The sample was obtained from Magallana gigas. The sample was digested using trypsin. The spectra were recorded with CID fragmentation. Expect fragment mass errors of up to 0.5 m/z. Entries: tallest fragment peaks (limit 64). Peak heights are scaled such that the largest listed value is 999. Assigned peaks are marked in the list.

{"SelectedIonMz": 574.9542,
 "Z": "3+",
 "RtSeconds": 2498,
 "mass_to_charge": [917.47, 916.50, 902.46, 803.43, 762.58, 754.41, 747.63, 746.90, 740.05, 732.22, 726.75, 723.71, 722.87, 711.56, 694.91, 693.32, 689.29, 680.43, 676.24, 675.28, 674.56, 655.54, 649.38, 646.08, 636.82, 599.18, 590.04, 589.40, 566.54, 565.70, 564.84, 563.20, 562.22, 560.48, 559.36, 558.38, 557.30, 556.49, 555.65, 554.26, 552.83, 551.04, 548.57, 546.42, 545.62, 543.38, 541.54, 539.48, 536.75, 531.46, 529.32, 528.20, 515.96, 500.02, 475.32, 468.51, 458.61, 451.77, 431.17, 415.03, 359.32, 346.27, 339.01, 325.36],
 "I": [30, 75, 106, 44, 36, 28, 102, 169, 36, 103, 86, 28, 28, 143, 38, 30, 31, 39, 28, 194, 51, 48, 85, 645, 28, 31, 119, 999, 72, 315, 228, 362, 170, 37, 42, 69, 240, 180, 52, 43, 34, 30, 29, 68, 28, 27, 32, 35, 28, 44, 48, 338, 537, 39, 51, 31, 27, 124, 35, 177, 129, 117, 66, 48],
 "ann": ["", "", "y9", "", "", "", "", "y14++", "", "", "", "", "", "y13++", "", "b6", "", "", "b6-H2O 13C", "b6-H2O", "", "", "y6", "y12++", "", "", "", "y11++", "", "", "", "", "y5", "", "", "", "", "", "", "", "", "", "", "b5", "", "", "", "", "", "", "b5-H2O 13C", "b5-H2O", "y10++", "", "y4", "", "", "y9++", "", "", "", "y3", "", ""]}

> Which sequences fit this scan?
ETAMLFKPGVSSEGNR
Confidence in the match: firm

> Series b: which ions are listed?
b5 and b6.

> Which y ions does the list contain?
y3, y4, y5, y6, y9, y10, y11, y12, y13 and y14.

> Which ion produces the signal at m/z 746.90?
m/z 746.90 is due to y14++, that is, the last 14 residues (AMLFKPGVSSEGNR), charge 2+.

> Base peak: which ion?
You are looking at y11++ at m/z 589.40, which corresponds to the last 11 residues (FKPGVSSEGNR), charge 2+.